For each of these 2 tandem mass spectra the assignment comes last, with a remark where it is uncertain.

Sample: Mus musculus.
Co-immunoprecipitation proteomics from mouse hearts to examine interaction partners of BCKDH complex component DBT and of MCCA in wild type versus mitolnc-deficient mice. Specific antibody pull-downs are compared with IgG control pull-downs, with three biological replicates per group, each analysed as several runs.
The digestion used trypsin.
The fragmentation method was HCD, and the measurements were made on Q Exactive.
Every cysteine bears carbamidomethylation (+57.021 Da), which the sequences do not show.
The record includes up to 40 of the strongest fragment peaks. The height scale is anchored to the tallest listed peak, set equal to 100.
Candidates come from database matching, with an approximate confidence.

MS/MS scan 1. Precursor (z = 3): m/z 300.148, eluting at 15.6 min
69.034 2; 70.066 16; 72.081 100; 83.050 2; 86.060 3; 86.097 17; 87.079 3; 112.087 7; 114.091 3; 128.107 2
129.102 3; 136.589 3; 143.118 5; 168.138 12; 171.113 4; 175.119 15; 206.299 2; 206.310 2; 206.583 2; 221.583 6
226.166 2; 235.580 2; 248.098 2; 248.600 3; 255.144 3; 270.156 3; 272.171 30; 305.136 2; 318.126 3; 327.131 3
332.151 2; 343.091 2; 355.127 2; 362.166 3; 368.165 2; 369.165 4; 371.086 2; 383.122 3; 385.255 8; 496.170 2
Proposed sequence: LGCM[Oxidation]FVR
Confidence: 70%
Lower-ranked matches: something else [30%]
Labelled peaks: 175.119 is y1 | 171.113 is b2 | 143.118 is a2 | 72.081 is imm(V) | 86.097 is imm(L/I) | 112.087 is imm(R-17)

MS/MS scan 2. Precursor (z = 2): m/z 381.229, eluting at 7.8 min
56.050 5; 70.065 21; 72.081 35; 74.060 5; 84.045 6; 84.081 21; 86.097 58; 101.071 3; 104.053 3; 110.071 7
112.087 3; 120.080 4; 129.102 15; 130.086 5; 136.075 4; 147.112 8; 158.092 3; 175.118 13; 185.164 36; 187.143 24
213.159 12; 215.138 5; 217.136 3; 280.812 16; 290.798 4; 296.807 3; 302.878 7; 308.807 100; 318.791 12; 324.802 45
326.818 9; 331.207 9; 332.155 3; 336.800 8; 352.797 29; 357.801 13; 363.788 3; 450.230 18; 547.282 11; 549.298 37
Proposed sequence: LVVTSSR
Confidence: 30%
Lower-ranked matches: something else [70%]
Labelled peaks: 175.118 is y1 | 450.230 is y4 | 549.298 is y5 | 213.159 is b2 | 158.092 is y1-17 | 332.155 is y3-17 | 185.164 is a2 | 72.081 is imm(V) | 74.060 is imm(T) | 86.097 is imm(L/I) | 112.087 is imm(R-17)